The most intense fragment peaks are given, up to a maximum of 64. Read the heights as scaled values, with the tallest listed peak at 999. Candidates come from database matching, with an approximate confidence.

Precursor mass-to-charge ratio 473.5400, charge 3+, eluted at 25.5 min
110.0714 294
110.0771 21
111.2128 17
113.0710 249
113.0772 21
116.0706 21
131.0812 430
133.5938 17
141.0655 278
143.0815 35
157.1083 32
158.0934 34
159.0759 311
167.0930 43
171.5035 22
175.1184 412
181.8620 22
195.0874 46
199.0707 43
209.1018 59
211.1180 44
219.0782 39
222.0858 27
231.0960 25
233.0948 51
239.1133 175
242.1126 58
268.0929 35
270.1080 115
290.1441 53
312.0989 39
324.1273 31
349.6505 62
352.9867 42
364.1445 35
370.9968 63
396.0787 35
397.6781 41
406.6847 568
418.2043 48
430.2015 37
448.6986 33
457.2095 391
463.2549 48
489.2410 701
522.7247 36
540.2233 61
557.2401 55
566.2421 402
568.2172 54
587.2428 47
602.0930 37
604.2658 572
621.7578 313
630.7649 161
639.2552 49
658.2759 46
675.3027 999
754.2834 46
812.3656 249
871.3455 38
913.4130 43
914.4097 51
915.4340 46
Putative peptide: GTESMTHADAQDR [0.90]
Formula: C54H87N19O24S
Calculated monoisotopic mass: 1417.5892 Da
Mass error: +6.3 ppm
Share of listed intensity explained: 83%
Source protein: PDZ and LIM domain protein 3 (PDLIM3, Q53GG5)
Location: 56-68
Protein's organism: Homo sapiens
Measured neutral mass: 1417.598 Da
Order not shown by the fragments: G1-T2
Fragment annotation: 110.07 -> imm. H | 131.08 -> a2 | 141.07 -> b2-18 | 157.11 -> y1-18 | 158.09 -> y1-17 | 159.08 -> b2 | 175.12 -> y1 | 209.10 -> int. HA | 211.12 -> int. TH-28 | 219.08 -> int. SM | 231.10 -> int. TE | 233.09 -> int. MT | 239.11 -> int. TH | 270.11 -> b3-18 | 290.14 -> y2 | 324.13 -> int. HAD | 397.68 -> y7-18^2 | 406.68 -> y7^2 | 418.20 -> y3 | 448.70 -> y8-17^2 | 457.21 -> y8^2 | 489.24 -> y4 | 522.72 -> y9^2 | 557.24 -> y10-18^2 | 566.24 -> y10^2 | 587.24 -> y5-17 | 604.27 -> y5 | 621.76 -> y11-18^2 | 630.76 -> y11^2 | 658.28 -> y6-17 | 675.30 -> y6 | 812.37 -> y7 | 913.41 -> y8

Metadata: Material from Homo sapiens was analysed. Fragmentation = HCD.